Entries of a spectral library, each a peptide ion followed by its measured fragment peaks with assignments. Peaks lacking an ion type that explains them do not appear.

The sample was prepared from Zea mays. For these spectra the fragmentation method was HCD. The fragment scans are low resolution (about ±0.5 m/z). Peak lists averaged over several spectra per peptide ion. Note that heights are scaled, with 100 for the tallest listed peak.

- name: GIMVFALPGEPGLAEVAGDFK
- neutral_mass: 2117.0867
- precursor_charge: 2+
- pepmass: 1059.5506
m/z,abundance (%),ion
284.2,12,b3-H2O
294.2,7,y2
302.3,17,b3
373.3,8,a4
401.3,10,b4
520.4,14,a5 or y5-NH3
537.3,10,y5
591.4,12,a6
601.4,8,b6-H2O
619.4,20,b6
636.5,9,y6
765.5,9,y7
836.5,9,y8
850.6,10,y17-H2O++
1103.6,44,y11
1104.6,25,y11 isotope
1368.7,7,y14-H2O
1386.8,100,y14
1387.8,61,y14 isotope
Certainty: 0.99

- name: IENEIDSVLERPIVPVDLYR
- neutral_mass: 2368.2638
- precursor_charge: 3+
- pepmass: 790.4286
m/z,abundance (%),ion
136.0,11,immonium Y
175.2,9,y1
215.2,22,a2
226.1,9,y3++ or b2-NH3
243.1,22,b2
357.2,12,b3
451.4,24,y3
486.3,10,b4
614.5,12,y10++
735.7,18,y12++
762.5,11,y6
828.7,52,y14++
886.2,83,y15++
942.8,68,y16++
998.2,6,y17-H2O++
1007.4,36,y17++
1064.4,100,y18++
1071.7,12,y9
1072.7,6,y9 isotope
1120.1,24,y19-NH3++ or y19-H2O++
1128.9,31,y19++
Certainty: 0.99

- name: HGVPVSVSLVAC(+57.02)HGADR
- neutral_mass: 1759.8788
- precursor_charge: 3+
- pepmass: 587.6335
m/z,abundance (%),ion
175.1,41,y1
276.2,52,b3-H2O
488.5,7,b10++
499.7,8,y9++
542.3,4,y16+++
555.4,37,y5
556.4,7,y5 isotope
559.3,18,b6-H2O
560.4,8,b6-H2O isotope
577.4,23,b6
734.5,38,y14++
745.5,35,b8-H2O
786.4,100,y7
885.5,64,y8
886.5,20,y8 isotope
947.6,8,a10
998.6,24,y9
1085.6,48,y10
1271.7,23,y12
1272.7,11,y12 isotope
Certainty: 0.99

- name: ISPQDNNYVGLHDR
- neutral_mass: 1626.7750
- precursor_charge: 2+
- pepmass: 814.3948
m/z,abundance (%),ion
175.1,21,y1
408.1,7,b4-H2O
540.2,9,y4
597.2,39,y5
598.2,9,y5 isotope
679.3,4,y6-NH3
696.5,43,y6
697.3,17,y6 isotope
714.2,100,y12++
859.4,18,y7
956.4,3,y8-NH3
973.4,13,y8
974.5,4,y8 isotope
1087.5,19,y9
1185.5,5,y10-NH3
1202.5,34,y10
1203.5,17,y10 isotope
1313.6,5,y11-NH3
1330.6,10,y11
1427.7,7,y12
Certainty: 0.99